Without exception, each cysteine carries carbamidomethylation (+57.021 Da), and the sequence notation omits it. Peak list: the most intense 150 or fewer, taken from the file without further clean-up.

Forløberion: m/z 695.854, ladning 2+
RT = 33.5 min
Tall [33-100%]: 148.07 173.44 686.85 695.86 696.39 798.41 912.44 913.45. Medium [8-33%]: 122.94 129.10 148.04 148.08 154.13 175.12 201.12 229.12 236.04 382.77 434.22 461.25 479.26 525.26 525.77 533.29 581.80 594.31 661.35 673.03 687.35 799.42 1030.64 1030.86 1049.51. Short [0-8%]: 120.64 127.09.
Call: EVLHNHQVCVR, probability 0.99
Modified residues: only the fixed ones
Formula: C58H95N21O17S
Theoretical neutral mass: 1389.6936 Da
Intensity explained: 46%
Bonds covered: 8 of 10
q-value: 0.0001
Organism: Mus musculus
Neutral mass: 1389.693 Da
Order not shown by the fragments: E1-V2, C9-V10
Peak identities:
  175.12 y_1
  434.22 y_3
  533.29 y_4
  661.35 y_5
  798.41 y_6
  912.44 y_7
  1049.51 y_8
  525.26 y_8^2+
  581.80 y_9^2+
  229.12 b_2
  479.26 b_4
  461.25 b_4-H2O
  201.12 a_2
  686.85 precursor-H2O^2+
  695.86 precursor^2+
  687.35 precursor-H2O^2+ isotope

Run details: This sample is of Mus musculus origin. Experimental condition: material: testis lysate; treatment: SLX/SLXL1 antibody immunoprecipitation. The protease here was trypsin. Acquired with HCD fragmentation.